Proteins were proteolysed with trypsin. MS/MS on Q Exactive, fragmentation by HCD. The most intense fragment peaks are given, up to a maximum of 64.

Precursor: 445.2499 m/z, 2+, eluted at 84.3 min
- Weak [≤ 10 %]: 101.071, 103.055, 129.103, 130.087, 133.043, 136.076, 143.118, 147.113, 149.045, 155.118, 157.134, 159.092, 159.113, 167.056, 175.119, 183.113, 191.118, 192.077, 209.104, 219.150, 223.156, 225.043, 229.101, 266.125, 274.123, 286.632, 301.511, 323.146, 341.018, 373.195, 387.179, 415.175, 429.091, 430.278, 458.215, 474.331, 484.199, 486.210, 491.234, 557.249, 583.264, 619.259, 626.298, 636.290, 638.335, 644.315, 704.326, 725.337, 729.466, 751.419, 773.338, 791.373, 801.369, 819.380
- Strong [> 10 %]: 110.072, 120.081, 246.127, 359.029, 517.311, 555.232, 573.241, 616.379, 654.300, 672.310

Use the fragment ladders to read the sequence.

The neutral mass is 888.485 Da for the 2+ precursor at m/z 445.2499.

y series, read from the C-terminus, beginning at water plus a proton (19.018):
y1 175.119: +156.101 = R
y? 430.278: +255.159 = a gap that may be R + V (this step gives no order)
y? 517.311: +87.033 = S
y? 616.379: +99.068 = V
y? 729.466: +113.087 = L/I
Mass difference, last y ion to MH+: 160.03 = C(+57.02)

For the b series, read from the N-terminus and start from a proton (1.007):
b2 274.123: +273.116 = a gap that may be C(+57.02) + L/I, or S + W (this step gives no order)
b3 373.195: +99.072 = V

Partial sequence: C[Carbamidomethyl]LVS[255.159]R. L = Leu or Ile.

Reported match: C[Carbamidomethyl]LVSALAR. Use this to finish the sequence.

255.159 = ALA (calculated 255.158)
The peptide's calculated mass is 888.485 Da.

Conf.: probable, 95%
Peak assignments:
y1: 175.119
y4: 430.278
y5: 517.311
y6: 616.379
y7: 729.466
b2: 274.123
b3: 373.195
a1: 133.043
a2: 246.127